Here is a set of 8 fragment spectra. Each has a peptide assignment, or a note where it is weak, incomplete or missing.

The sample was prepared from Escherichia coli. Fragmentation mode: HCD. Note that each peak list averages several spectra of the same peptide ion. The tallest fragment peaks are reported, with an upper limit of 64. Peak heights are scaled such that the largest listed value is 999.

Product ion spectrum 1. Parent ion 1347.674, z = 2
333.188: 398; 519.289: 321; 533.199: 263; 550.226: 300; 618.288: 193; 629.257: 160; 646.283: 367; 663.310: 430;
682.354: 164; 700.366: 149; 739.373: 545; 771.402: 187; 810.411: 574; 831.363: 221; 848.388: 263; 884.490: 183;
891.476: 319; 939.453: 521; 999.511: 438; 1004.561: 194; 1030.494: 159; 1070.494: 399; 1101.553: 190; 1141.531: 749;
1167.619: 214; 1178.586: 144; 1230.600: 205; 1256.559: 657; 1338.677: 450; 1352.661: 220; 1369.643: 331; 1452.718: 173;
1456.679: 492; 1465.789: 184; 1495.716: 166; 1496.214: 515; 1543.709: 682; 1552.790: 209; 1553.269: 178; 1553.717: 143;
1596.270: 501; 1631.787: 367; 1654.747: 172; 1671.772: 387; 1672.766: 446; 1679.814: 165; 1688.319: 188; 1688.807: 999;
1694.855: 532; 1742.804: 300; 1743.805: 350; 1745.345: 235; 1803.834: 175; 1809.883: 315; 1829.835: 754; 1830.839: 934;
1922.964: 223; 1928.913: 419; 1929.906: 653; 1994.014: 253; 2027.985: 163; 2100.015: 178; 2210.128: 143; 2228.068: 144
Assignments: 891.476 -> y8, 1004.561 -> y9, 1167.619 -> y10, 1465.789 -> y13, 1694.855 -> y16, 1809.883 -> y17, 1922.964 -> y18, 1994.014 -> y19, 1456.679 -> b14, 810.411 -> y15-H2O^2, 663.310 -> b13-H2O^2, 1672.766 -> b16-H2O, 1338.677 -> prec-H2O^2
Match: KN(+0.98)ESQLALDGGDNLAYIATSMVNLR
Certainty: 0.90
Matched intensity: 21%; Bond coverage: 9 of 24; Protein: Peptide chain release factor RF3 (prfC, P0A7I4)

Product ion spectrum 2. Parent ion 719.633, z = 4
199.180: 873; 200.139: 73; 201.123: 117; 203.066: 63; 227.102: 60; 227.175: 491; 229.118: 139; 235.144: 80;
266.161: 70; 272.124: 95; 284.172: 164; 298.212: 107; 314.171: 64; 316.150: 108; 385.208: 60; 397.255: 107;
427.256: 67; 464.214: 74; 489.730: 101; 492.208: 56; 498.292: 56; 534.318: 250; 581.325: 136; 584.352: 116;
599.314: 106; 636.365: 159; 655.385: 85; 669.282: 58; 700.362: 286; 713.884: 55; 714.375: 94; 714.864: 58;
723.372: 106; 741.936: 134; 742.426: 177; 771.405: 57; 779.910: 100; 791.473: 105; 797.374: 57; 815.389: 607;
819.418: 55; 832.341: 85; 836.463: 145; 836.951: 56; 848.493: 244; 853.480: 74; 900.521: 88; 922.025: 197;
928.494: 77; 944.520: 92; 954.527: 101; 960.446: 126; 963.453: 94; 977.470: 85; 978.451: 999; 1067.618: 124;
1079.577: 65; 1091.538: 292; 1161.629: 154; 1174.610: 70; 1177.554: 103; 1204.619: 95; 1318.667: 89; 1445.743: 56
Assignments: 284.172 -> y2, 397.255 -> y3, 599.314 -> y5, 700.362 -> y6, 815.389 -> y7, 978.451 -> y8, 489.730 -> y8^2, 1091.538 -> y9, 1204.619 -> y10, 1318.667 -> y11, 1079.577 -> y19^2, 227.175 -> b2, 298.212 -> b3, 427.256 -> b4, 498.292 -> b5, 819.418 -> b8, 266.161 -> y2-H2O, 797.374 -> y7-H2O, 960.446 -> y8-H2O, 713.884 -> b14-H2O^2, 714.375 -> b14-NH3^2, 199.180 -> a2, 201.123 -> internal-DL-CO, 203.066 -> internal-SD, 229.118 -> internal-DL, 272.124 -> internal-AEA, 314.171 -> internal-LAE, 316.150 -> internal-SDL, 385.208 -> internal-LAEA, 714.864 -> b14-NH3^2+i
Match: LLAEAGYTADKPLTINLLYN(+0.98)TSDLHK
Certainty: 0.99
Matched intensity: 61%; Bond coverage: 15 of 25; Protein: Periplasmic oligopeptide-binding protein OppA (oppA, P23843)

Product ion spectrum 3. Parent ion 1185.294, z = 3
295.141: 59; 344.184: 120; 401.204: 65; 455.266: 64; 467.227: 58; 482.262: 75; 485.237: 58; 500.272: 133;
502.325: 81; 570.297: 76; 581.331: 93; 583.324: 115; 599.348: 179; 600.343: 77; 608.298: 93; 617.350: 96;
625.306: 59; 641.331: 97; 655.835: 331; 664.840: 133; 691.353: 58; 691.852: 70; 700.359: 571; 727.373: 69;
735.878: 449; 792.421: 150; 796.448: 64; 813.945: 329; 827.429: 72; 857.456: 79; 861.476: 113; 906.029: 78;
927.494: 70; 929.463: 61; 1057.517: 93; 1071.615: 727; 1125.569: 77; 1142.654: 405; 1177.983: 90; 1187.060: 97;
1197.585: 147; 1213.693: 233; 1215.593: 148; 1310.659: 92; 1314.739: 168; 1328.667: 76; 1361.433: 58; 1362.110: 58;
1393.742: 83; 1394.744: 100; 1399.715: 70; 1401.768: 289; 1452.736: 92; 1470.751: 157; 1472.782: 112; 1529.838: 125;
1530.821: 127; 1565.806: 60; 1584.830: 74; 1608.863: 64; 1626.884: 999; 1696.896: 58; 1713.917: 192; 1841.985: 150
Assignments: 502.325 -> y4, 617.350 -> y5, 861.476 -> y7, 1071.615 -> y9, 1142.654 -> y10, 1213.693 -> y11, 1314.739 -> y12, 1401.768 -> y13, 1529.838 -> y15, 401.204 -> b4, 500.272 -> b5, 599.348 -> b6, 929.463 -> b9, 1057.517 -> b10, 1215.593 -> b12, 1328.667 -> b13, 1399.715 -> b14, 1470.751 -> b15, 1696.896 -> b17, 482.262 -> b5-H2O, 581.331 -> b6-H2O, 1197.585 -> b12-H2O, 1310.659 -> b13-H2O, 1452.736 -> b15-H2O, 1565.806 -> b16-H2O, 455.266 -> internal-PIML, 570.297 -> internal-PIMLN(+0.98), 600.343 -> b6+i, 1530.821 -> y15+i
Match: LGTEVVSDQQGTIAALLGASP(+15.99)GASTAAPIMLN(+0.98)LLEK
Certainty: 0.99
Matched intensity: 44%; Bond coverage: 19 of 35; Protein: Malate:quinone oxidoreductase (mqo, P33940)

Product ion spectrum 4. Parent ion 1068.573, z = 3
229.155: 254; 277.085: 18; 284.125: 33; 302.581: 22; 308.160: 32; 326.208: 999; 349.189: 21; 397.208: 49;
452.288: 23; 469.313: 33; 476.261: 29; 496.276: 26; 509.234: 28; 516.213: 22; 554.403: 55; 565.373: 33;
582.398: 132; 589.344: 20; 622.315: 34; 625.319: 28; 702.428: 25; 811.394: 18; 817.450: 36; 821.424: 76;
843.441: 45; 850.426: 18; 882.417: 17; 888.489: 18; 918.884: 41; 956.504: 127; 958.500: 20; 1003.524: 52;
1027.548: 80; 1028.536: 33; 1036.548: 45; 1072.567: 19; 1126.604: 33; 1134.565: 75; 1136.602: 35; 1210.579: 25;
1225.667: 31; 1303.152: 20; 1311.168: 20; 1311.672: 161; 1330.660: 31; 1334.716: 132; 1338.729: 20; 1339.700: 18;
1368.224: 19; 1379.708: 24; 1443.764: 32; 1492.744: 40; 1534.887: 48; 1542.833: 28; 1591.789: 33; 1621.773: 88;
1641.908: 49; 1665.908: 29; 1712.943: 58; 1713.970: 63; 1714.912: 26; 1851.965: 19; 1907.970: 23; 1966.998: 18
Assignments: 349.189 -> y3, 821.424 -> y7, 1036.548 -> y9, 1379.708 -> y12, 1907.970 -> y17, 1311.672 -> y24^2, 1368.224 -> y25^2, 469.313 -> b4, 582.398 -> b5, 1303.152 -> y24-NH3^2, 452.288 -> b4-NH3, 565.373 -> b5-NH3, 476.261 -> b9-NH3^2, 554.403 -> a5
Match: KLNLIPSMASIQTTLVNN(+0.98)EVSKPLFDMAK
Certainty: 0.70
Lower-ranked matches: KLNLIPSMASIQTTLVN(+0.98)NEVSKPLFDMAK, 0.15
These differ only in where the modification sits.
Protein: Protein YdgA (ydgA, P77804)

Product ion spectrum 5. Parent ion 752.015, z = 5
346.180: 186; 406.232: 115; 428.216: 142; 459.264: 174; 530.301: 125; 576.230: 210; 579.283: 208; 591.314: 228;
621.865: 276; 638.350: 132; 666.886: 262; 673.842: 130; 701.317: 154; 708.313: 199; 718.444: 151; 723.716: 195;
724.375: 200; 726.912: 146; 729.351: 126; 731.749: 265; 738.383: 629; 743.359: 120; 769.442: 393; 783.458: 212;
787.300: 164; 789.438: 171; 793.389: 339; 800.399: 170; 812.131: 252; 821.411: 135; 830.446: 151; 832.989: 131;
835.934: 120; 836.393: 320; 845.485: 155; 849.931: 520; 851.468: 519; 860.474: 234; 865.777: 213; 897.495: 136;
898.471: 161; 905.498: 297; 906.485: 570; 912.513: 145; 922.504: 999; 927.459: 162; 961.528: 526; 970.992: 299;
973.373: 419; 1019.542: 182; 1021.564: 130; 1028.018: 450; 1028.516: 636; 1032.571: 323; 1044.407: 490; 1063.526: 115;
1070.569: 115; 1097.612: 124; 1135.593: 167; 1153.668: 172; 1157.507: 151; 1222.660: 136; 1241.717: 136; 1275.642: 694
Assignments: 406.232 -> y4, 591.314 -> y6, 738.383 -> y7, 851.468 -> y8, 922.504 -> y9, 1021.564 -> y10, 718.444 -> b6, 1241.717 -> b11, 726.912 -> b14^2, 783.458 -> b15^2, 832.989 -> b16^2, 731.749 -> b21^3, 1153.668 -> b22^2, 769.442 -> b22^3, 812.131 -> b23^3, 912.513 -> b26^3, 459.264 -> y5-H2O
Match: KHQKPVPALNQPGGIVEKEAAIQVSN(+0.98)VAIFNATTGK
Certainty: 0.75
Lower-ranked matches: KHQKPVPALNQPGGIVEKEAAIQ(+0.98)VSNVAIFNATTGK, 0.10; other, 0.15
These differ only in where the modification sits.

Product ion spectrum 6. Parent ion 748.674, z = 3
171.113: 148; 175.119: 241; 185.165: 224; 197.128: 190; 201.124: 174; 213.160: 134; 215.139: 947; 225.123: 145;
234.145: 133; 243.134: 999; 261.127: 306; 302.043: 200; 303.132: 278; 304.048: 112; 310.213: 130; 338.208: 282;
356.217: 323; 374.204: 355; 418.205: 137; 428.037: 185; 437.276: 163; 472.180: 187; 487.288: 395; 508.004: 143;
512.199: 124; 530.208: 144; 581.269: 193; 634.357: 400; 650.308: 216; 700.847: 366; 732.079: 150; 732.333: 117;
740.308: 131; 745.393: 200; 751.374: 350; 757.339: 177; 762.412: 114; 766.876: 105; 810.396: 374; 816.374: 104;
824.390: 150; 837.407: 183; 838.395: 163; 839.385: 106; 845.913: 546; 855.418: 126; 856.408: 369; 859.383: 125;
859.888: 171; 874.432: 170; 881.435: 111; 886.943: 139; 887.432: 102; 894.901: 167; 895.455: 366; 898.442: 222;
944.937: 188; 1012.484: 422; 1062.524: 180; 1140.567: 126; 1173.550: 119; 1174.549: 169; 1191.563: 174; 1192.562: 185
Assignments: 234.145 -> y2, 472.180 -> y4, 732.333 -> y6, 171.113 -> b2, 530.208 -> b5, 757.339 -> b7, 856.408 -> b8, 374.204 -> y4-H3PO4, 487.288 -> y5-H3PO4, 634.357 -> y6-H3PO4, 762.412 -> y7-H3PO4, 1062.524 -> y10-H3PO4, 1191.563 -> y11-H3PO4, 512.199 -> b5-H2O, 740.308 -> b7-NH3, 838.395 -> b8-H2O, 839.385 -> b8-NH3, 1192.562 -> y11-H3PO4+i
Match: LGEDN(+0.98)INVVEGNEQFIS(+79.97)ASK
Certainty: 0.80
Lower-ranked matches: LGEDN(+0.98)INVVEGNEQFISAS(+79.97)K, 0.10; LGEDNIN(+0.98)VVEGNEQFIS(+79.97)ASK, 0.05
These differ only in where the modification sits.

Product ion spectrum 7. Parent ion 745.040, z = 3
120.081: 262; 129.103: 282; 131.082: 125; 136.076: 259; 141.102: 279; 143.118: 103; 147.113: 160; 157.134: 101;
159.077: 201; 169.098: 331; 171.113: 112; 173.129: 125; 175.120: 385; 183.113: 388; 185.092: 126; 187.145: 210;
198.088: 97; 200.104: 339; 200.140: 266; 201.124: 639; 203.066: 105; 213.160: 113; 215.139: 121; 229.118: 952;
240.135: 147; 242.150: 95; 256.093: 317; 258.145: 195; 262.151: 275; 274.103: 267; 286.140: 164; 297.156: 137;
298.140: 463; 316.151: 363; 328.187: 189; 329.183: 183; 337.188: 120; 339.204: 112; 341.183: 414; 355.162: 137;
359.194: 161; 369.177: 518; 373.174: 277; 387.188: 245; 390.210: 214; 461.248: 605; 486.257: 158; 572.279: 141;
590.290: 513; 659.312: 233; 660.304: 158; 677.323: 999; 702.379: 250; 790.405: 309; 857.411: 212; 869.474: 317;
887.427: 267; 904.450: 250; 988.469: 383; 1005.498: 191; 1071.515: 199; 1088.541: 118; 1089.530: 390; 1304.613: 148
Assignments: 175.120 -> y1, 262.151 -> y2, 390.210 -> y3, 461.248 -> y4, 590.290 -> y5, 677.323 -> y6, 790.405 -> y7, 904.450 -> y8, 1005.498 -> y9, 229.118 -> b2, 316.151 -> b3, 387.188 -> b4, 572.279 -> y5-H2O, 659.312 -> y6-H2O, 887.427 -> y8-NH3, 988.469 -> y9-NH3, 1088.541 -> y10-H2O, 1304.613 -> y12-NH3, 298.140 -> b3-H2O, 369.177 -> b4-H2O, 201.124 -> a2, 359.194 -> a4, 131.082 -> internal-SA-CO, 159.077 -> internal-SA, 200.104 -> internal-AQ, 203.066 -> internal-DS, 256.093 -> internal-DSA-H2O, 274.103 -> internal-DSA, 329.183 -> internal-TNL, 660.304 -> y6-H2O+i
Match: LDSAIANLNNTTTNLSEAQSR
Certainty: 0.99
Matched intensity: 60%; Bond coverage: 12 of 20

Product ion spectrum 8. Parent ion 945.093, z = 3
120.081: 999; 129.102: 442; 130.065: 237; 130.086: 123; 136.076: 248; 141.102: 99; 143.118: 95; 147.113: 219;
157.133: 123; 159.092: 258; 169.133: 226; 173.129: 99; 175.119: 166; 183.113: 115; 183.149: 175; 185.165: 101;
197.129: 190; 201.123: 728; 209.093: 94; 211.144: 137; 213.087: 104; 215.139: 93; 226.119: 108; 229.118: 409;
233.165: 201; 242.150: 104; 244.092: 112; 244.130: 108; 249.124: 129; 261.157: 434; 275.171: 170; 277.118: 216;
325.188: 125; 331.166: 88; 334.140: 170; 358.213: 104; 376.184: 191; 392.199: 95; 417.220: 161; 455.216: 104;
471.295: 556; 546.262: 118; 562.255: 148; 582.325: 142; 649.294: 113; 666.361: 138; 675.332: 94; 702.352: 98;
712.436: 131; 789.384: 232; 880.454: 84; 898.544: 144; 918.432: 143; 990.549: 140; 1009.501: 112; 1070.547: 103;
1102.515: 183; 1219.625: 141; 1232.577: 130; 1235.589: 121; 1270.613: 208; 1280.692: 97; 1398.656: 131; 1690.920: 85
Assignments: 175.119 -> y1, 417.220 -> y4, 546.262 -> y5, 702.352 -> y7, 789.384 -> y8, 918.432 -> y9, 261.157 -> b2, 392.199 -> b3, 233.165 -> a2, 226.119 -> internal-SGV-H2O, 244.130 -> internal-SGV, 120.081 -> imm. F, 159.092 -> imm. W
Match: LFMMFASPADM(+15.99)TLEWQESGVEGANR
Certainty: 0.55
Lower-ranked matches: LFMM(+15.99)FASPADMTLEWQESGVEGANR, 0.30
These differ only in where the modification sits.
Protein: Leucine--tRNA ligase (leuS, P07813)